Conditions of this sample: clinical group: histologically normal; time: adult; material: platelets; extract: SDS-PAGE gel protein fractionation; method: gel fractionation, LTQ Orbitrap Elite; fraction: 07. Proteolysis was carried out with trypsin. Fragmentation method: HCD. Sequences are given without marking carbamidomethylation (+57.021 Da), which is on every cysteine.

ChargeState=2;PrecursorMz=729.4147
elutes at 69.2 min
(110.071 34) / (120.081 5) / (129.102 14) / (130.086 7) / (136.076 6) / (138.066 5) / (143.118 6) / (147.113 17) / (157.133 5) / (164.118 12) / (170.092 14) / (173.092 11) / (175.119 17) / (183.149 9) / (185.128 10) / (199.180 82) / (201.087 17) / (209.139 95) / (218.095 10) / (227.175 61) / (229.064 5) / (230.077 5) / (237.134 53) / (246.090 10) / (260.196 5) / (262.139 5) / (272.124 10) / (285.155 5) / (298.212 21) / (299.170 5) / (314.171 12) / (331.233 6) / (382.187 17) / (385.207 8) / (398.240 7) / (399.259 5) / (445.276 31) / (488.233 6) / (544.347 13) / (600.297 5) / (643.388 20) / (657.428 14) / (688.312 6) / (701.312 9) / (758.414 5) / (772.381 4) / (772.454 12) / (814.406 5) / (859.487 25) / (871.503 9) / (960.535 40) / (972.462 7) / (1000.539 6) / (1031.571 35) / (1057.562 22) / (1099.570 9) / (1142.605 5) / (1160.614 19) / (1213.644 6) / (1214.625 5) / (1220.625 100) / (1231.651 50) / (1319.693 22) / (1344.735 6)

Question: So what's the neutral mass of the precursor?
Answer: With 1.00728 as the proton mass, (m/z − 1.00728) × 2 = 1456.815 Da.

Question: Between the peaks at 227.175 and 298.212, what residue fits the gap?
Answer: Spacing 71.037 -> alanine (A), residue mass 71.037.

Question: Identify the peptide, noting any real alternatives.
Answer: ILAQ[Deamidated]ATSDLVNAIK
Posterior probability: 99%

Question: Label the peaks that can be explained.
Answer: 147.113 y1, 260.196 y2, 331.233 y3, 445.276 y4, 544.347 y5, 657.428 y6, 772.454 y7, 859.487 y8, 960.535 y9, 1031.571 y10, 1160.614 y11, 1231.651 y12, 1344.735 y13, 227.175 b2, 298.212 b3, 129.102 y1-H2O, 130.086 y1-NH3, 1142.605 y11-H2O, 1213.644 y12-H2O, 1214.625 y12-NH3, 199.180 a2, 157.133 internal-LA-CO, 173.092 internal-AT, 185.128 internal-LA, 201.087 internal-AQ[Deamidated], 272.124 internal-AQ[Deamidated]A, 285.155 internal-VNA, 299.170 internal-NAI, 314.171 internal-LAQ[Deamidated], 385.207 internal-LAQ[Deamidated]A, 398.240 internal-LVNA

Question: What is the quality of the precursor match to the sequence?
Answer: The calculated m/z comes out at 729.4141, for an error of +0.8 ppm.

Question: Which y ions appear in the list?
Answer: y1, y2, y3, y4, y5, y6, y7, y8, y9, y10, y11, y12 and y13.

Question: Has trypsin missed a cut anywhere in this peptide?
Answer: No.